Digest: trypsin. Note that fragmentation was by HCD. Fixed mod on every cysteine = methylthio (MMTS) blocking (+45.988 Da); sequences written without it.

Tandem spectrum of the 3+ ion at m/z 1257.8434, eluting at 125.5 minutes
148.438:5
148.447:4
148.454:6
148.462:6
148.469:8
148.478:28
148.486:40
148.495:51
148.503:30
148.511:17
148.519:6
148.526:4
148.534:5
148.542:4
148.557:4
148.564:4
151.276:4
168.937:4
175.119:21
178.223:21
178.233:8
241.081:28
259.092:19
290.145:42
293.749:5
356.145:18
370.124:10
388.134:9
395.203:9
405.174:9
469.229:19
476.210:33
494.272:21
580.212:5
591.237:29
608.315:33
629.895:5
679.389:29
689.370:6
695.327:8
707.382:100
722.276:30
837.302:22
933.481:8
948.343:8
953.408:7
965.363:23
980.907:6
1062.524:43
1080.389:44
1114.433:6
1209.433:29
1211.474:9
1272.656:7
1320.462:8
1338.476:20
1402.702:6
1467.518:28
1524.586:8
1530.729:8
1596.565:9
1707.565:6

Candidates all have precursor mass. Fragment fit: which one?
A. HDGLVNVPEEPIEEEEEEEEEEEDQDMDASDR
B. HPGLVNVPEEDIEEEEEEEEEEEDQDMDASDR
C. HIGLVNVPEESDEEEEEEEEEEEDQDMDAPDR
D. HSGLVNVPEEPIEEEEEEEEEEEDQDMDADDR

Best fit: D
b and y ion matches: 2 for A, 2 for B, 2 for C and 20 for D.

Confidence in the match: 0.99
Matched peaks: 175.119 y1; 290.145 y2; 405.174 y3; 476.210 y4; 591.237 y5; 722.276 y6; 837.302 y7; 965.363 y8; 1080.389 y9; 1209.433 y10; 1338.476 y11; 1467.518 y12; 1596.565 y13; 395.203 b4; 494.272 b5; 608.315 b6; 707.382 b7; 933.481 b9; 1062.524 b10; 1272.656 b12; 948.343 y8-NH3; 1320.462 y11-H2O; 689.370 b7-H2O; 679.389 a7; 241.081 EE-H2O internal; 259.092 EE internal; 356.145 PEE internal; 370.124 EEE-H2O internal; 388.134 EEE internal; 469.229 EEPI internal; 695.327 PEEPIE internal